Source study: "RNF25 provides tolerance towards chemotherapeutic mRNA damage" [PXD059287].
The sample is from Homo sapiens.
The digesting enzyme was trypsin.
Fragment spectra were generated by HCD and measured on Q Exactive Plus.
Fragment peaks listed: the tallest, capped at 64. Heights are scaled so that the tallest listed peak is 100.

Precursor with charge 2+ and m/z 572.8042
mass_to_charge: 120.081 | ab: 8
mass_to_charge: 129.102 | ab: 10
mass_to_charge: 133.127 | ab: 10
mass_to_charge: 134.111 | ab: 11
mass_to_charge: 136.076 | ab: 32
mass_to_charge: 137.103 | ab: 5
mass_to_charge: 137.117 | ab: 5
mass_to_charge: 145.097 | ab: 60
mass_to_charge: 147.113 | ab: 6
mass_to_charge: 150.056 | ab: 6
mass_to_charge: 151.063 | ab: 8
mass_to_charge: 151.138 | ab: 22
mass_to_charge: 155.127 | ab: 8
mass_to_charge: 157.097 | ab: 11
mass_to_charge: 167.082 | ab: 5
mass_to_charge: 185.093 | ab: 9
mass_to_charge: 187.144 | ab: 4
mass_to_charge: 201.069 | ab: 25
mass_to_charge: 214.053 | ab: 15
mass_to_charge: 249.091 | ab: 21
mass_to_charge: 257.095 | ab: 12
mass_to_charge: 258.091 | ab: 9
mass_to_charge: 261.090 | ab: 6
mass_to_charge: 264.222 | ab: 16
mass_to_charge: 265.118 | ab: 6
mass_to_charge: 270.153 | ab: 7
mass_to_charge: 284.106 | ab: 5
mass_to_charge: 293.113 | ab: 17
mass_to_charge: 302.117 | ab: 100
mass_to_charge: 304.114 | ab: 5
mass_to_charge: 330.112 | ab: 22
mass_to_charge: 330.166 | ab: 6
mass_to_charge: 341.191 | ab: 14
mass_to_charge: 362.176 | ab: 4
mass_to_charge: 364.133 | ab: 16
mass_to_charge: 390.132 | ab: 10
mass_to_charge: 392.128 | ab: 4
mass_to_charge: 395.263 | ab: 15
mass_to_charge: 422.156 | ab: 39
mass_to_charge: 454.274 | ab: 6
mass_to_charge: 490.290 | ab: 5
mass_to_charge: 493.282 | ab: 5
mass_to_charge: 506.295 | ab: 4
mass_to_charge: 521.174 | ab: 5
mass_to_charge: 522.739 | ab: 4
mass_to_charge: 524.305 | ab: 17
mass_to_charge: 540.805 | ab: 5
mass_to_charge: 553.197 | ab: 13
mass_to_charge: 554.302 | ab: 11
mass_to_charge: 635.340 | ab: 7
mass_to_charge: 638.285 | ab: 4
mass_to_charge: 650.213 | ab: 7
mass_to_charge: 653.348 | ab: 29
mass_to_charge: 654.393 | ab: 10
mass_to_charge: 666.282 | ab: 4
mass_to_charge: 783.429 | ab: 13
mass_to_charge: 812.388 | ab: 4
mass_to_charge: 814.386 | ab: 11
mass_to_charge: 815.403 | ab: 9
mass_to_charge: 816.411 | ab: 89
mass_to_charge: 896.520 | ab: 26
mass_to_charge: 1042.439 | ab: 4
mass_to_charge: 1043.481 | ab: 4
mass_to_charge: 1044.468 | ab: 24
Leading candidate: TM[+15.9949]LESLIADK[+8.0142]
ID confidence: good, 90%
Lower-ranked matches: nothing close
PTMs: oxidation on M2 and a heavy SILAC label on K10
Formula: C42[13C]6H85N9[15N]2O18S
Error: +0.1 ppm
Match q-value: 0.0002
Neutral mass: 1143.594 Da
Ion assignments:
y1-H2O 137.117
y1 155.127
b2-CH4SO 185.093
b2 249.091
y2 270.153
y3 341.191
b3 362.176
y4 454.274
precursor-CH4SO²⁺ 540.805
y6 654.393
y7 783.429
y8 896.520